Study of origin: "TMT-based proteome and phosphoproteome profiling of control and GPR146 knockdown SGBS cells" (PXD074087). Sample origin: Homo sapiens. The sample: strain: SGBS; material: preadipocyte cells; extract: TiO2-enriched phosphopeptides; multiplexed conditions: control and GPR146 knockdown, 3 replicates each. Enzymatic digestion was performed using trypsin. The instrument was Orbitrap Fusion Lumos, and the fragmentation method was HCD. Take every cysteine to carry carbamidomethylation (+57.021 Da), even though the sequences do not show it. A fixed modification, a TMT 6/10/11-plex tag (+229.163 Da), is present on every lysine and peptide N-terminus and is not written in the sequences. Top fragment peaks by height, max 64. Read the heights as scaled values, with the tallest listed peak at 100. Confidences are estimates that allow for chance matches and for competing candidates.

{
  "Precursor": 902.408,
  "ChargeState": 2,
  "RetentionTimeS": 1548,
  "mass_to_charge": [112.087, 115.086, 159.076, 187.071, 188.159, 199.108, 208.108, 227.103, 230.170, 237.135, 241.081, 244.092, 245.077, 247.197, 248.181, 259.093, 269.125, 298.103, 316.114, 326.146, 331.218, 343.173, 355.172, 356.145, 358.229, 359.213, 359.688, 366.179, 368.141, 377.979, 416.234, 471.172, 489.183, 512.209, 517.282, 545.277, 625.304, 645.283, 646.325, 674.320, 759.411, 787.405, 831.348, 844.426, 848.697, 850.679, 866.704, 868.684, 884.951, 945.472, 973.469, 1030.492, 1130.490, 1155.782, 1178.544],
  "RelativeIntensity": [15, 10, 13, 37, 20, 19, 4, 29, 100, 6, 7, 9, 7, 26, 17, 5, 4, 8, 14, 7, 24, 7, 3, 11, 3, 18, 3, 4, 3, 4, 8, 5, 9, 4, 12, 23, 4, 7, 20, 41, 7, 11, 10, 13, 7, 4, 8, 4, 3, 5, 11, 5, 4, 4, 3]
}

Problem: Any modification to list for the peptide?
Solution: No.

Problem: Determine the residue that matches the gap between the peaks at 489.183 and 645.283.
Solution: The two peaks differ by 156.100; this matches arginine (R), residue mass 156.101.

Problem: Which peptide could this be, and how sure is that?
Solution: EGEELGEGERPEED
Match confidence: high, 99%

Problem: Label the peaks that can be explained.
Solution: 230.170 intact tag | 674.320 b4 | 331.218 a1 | 545.277 b3 | 646.325 a4 | 359.213 b1 | 112.087 imm. R-NH3 | 316.114 int GEE | 844.426 b6 | 517.282 a3 | 787.405 b5 | 973.469 b7 | 356.145 int PEE | 831.348 y7 | 244.092 int GEG | 489.183 y4 | 416.234 b2 | 298.103 int GEE-H2O | 645.283 y5 | 245.077 y2-H2O | 343.173 int GER | 759.411 a5 | 945.472 a7 | 1030.492 b8 | 471.172 y4-H2O | 1130.490 y10